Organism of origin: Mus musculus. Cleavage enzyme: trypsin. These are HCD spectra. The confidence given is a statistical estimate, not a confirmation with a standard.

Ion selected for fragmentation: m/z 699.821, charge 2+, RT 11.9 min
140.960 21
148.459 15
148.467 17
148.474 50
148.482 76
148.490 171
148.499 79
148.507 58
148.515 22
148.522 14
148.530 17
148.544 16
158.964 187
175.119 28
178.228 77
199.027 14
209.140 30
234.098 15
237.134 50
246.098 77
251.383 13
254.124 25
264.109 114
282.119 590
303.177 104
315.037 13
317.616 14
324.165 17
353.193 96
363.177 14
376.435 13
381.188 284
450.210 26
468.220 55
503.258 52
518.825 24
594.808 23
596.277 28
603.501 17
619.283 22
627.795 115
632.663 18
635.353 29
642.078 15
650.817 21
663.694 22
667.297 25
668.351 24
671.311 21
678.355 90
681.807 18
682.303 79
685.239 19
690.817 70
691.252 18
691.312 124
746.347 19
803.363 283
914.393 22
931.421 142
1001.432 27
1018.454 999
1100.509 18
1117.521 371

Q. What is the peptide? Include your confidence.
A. GSHVSQGNEAEQR
Confidence: 0.99

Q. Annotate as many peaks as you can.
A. 175.119 y1, 209.140 internal HV-28, 237.134 internal HV, 254.124 a3, 264.109 b3-18, 282.119 b3, 303.177 y2, 324.165 internal SHV, 353.193 a4, 363.177 b4-18, 381.188 b4, 450.210 b5-18, 468.220 b5, 503.258 y4, 596.277 b6, 619.283 y11-17(2+), 627.795 y11(2+), 671.311 y12(2+), 690.817 parent-18(2+), 691.312 parent-17(2+), 746.347 y6, 803.363 y7, 914.393 y8-17, 931.421 y8, 1001.432 y9-17, 1018.454 y9, 1117.521 y10

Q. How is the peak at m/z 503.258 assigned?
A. The peak at m/z 503.258 is y4: the last 4 residues (AEQR), charge 1+.

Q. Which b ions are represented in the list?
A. b3, b4, b5 and b6.